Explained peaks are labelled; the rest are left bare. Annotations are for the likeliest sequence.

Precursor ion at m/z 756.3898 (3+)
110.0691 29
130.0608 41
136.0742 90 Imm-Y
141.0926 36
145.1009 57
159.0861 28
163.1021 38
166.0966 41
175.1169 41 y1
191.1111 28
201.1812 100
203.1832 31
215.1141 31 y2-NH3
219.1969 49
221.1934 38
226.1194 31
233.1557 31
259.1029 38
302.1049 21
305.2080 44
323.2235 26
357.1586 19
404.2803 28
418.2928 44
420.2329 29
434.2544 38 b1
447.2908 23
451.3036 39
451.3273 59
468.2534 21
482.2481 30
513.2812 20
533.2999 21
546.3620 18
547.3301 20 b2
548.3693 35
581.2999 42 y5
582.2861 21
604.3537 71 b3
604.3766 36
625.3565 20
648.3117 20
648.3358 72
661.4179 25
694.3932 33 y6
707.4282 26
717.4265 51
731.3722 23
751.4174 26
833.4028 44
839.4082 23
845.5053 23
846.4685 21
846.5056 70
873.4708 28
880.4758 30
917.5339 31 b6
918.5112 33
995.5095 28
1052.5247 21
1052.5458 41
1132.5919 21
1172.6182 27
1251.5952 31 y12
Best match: (+304.21)-ELGIEAVAQGDADLVSYGR (probable)
Chemical formula: C91[13C]7H159N26[15N]O34; Error: -12.0 ppm; Explained intensity: 19%; Bond coverage: 8 of 18; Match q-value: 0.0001; Protein: NADH:flavin oxidoreductase/NADH oxidase N-terminal domain-containing protein (Ahy_Scaffold9g108598, A0A444WMX5); Taxon: Arachis hypogaea; Neutral mass: 2266.148 Da; Order not shown by the fragments: I4-A6, A8-D13, V15-G18

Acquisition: The sample was taken from Arachis hypogaea. The sample: run type: fraction series; material: shell; extract: high-pH reversed-phase peptide fraction; itraq channels: mixed treatment conditions. The proteins underwent trypsin digestion. MS instrument: TripleTOF 5600.